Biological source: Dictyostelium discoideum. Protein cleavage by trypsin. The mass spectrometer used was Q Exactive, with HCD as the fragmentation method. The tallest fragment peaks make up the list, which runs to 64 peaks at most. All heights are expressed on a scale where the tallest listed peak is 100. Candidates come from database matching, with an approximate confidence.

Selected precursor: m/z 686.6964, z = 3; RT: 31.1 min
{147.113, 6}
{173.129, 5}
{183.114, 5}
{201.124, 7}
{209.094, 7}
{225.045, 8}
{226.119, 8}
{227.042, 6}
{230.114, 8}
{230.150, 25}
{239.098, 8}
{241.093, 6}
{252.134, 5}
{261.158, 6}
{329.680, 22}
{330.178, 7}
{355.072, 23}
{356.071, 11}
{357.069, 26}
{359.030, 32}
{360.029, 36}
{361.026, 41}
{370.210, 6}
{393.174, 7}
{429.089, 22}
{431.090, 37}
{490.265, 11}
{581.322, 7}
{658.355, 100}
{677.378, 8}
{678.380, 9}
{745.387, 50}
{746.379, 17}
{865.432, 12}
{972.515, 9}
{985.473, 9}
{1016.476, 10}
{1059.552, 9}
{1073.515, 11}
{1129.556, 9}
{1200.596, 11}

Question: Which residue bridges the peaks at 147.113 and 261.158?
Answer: Subtraction gives 114.045, which matches the residue mass of asparagine (N) (114.043).

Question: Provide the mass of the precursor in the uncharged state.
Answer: Evaluating 3 × (m/z − 1.00728) gives 2057.067 Da.

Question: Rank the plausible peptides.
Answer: VTKPPTNNFSNLSPATQNK
Certainty: firm

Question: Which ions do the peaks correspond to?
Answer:
ion	m/z
y1	147.113
a2	173.129
b2-H2O	183.114
b2	201.124
y2	261.158
y6²⁺	329.680
y4	490.265
y6	658.355
y7	745.387
y16²⁺	865.432
y9	972.515
y10	1059.552
b11	1200.596

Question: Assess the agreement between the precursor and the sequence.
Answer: The theoretical value, m/z 686.6920, yields a relative error of +6.4 ppm.